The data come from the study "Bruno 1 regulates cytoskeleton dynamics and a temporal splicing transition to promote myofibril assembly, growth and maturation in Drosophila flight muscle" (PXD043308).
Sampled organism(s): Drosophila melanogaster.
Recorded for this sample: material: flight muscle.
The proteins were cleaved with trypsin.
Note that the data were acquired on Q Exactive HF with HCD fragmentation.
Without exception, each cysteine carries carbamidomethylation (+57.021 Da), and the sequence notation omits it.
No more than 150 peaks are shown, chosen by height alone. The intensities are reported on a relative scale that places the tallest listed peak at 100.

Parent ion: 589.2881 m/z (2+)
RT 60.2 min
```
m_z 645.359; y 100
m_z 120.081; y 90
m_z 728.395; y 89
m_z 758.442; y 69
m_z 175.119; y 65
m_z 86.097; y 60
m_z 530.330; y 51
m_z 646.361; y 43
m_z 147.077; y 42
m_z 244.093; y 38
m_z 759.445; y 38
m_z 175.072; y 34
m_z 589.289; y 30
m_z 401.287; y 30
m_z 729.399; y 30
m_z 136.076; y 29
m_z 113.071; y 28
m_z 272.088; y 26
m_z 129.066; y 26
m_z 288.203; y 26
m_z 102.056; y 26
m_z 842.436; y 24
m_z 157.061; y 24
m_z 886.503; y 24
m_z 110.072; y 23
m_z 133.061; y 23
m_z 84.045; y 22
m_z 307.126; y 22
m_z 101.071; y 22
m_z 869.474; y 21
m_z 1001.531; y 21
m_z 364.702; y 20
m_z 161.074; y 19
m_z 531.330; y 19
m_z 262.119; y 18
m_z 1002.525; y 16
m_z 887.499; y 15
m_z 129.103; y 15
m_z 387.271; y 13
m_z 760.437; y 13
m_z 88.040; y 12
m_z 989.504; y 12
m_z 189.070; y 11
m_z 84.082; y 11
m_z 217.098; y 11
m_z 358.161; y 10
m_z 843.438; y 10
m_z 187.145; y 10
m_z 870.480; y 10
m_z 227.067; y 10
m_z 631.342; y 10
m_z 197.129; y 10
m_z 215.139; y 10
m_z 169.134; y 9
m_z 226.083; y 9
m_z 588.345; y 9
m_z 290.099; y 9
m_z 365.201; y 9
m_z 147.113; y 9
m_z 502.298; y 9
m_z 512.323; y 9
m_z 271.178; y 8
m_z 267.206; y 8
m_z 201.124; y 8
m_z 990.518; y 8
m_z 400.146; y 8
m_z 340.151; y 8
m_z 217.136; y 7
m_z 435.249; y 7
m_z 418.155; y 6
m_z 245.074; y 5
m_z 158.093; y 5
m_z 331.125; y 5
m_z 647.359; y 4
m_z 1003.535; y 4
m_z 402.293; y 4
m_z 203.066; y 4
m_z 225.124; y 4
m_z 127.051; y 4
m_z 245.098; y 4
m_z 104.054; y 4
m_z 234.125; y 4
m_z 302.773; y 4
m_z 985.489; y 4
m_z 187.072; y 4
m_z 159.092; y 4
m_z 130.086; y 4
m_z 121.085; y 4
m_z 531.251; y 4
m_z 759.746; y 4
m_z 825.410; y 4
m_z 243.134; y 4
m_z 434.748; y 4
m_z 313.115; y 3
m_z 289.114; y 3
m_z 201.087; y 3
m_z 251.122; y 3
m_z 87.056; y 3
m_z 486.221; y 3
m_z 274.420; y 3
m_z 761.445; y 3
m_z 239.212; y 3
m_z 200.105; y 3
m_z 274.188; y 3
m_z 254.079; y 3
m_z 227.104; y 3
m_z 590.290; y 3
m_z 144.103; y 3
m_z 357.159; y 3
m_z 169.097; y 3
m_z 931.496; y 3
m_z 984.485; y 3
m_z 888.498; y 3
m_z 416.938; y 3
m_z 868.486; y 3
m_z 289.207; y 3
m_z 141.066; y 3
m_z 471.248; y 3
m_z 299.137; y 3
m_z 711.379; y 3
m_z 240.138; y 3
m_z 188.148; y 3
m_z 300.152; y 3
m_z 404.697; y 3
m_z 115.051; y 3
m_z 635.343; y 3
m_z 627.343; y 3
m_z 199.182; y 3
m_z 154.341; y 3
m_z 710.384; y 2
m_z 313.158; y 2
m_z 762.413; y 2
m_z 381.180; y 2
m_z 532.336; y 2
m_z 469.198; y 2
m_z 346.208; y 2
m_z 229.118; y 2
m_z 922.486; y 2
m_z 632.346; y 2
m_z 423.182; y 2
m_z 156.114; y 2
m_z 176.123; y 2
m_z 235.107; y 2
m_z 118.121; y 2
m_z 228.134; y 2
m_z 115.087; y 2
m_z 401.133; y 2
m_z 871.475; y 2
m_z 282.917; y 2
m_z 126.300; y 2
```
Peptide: GMFNPEDLVR (confidence 99%)
PTMs: none | Chemical formula: C51H80N14O16S | Theoretical neutral mass: 1176.5597 Da | Mass error: +1.6 ppm | Share of listed intensity explained: 33% | Backbone bonds with an ion: 8 of 9 | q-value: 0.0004 | Taxon: Drosophila melanogaster
Peak identities: immonium E-H2O (84.045), immonium L/I (86.097), immonium N (87.056), immonium D (88.040), immonium E (102.056), immonium M (104.054), immonium F (120.081), immonium F M+1 (121.085), y1-NH3 (158.093), a2 (161.074), y1 (175.119), y1 M+1 (176.123), b2 (189.070), y2 (274.188), internal EDL-H2O (340.151), internal EDL (358.161), y6^2 (364.702), y6^2 M+1 (365.201), y3 (387.271), y4 (502.298), p^2 (589.289), y5 (631.342), y5 M+1 (632.346), y6-H2O (710.384), y6 (728.395), y6 M+1 (729.399), y7-NH3 (825.410), y7 (842.436), y7 M+1 (843.438), y8 (989.504)